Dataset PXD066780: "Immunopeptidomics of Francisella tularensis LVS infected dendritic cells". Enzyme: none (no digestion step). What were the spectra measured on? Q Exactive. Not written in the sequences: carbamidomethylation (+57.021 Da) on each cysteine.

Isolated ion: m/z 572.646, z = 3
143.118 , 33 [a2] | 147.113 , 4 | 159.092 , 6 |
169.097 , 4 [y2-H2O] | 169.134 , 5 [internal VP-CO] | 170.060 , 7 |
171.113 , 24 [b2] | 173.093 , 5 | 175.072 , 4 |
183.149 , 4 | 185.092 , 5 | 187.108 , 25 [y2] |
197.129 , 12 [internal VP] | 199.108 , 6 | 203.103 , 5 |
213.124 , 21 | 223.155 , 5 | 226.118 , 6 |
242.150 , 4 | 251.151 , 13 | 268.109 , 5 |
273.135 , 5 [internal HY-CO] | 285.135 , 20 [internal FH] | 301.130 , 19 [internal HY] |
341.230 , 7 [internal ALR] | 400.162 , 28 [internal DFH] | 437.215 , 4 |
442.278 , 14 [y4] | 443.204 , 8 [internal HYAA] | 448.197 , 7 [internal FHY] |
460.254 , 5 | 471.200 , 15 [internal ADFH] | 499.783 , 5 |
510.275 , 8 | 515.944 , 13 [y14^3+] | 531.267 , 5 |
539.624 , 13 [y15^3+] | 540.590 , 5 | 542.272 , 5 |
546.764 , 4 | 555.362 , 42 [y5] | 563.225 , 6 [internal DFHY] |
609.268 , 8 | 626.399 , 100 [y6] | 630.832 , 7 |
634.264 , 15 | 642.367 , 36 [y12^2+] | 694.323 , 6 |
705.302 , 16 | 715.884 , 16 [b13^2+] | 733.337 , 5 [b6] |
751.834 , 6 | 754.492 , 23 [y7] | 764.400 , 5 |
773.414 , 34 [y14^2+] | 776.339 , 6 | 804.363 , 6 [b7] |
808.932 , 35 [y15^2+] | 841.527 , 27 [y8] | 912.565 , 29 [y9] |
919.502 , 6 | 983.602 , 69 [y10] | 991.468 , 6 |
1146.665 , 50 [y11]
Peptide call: VADFHYAASKALRVPA
Posterior probability: 99%
Modifications: none | Calculated mass: 1714.9155 Da | Share of listed intensity explained: 77% | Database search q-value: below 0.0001 | From protein: Ectopic P granules protein 5 homolog (Epg5, Q80TA9) | Precursor neutral mass: 1714.916 Da